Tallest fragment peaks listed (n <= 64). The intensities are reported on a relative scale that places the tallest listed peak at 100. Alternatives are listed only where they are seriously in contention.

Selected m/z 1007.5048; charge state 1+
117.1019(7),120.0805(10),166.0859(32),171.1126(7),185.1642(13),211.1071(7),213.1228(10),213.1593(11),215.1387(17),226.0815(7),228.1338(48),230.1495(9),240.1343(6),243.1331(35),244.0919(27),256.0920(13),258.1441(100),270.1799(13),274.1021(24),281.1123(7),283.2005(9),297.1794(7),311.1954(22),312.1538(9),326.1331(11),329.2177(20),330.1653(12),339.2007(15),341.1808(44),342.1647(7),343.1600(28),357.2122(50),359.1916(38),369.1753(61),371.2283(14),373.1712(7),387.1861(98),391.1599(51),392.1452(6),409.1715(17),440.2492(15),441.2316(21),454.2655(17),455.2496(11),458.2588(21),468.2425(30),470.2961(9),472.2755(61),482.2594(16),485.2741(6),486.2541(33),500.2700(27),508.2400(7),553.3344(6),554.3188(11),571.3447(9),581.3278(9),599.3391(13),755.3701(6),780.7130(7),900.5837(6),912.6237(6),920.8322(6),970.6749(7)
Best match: IESGLVQDF - 99%
Modifications: none
Bonds covered: 7 of 8
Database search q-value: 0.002
Taxon: Homo sapiens
Measured neutral mass: 1006.498 Da
Fragment annotation: y1+ 166.0859, y2+ 281.1123, y3+ 409.1715, y4+ 508.2400, b2+ 243.1331, b3+ 330.1653, b4+ 387.1861, b5+ 500.2700, b6+ 599.3391, y3-H2O+ 391.1599, b4-H2O+ 369.1753, b5-H2O+ 482.2594, b6-H2O+ 581.3278, a2+ 215.1387, a4+ 359.1916, a5+ 472.2755, a6+ 571.3447, SGL-H2O internal 240.1343, ESG-H2O internal 256.0920, SGL internal 258.1441, GLV internal 270.1799, ESG internal 274.1021, VQD internal 343.1600, SGLV internal 357.2122, imm(F) 120.0805

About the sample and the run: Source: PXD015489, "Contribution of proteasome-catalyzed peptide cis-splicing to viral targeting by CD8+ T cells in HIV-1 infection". The analysed material came from Homo sapiens. Proteolytic digestion was not part of the sample preparation. MS instrument: Orbitrap Fusion Lumos.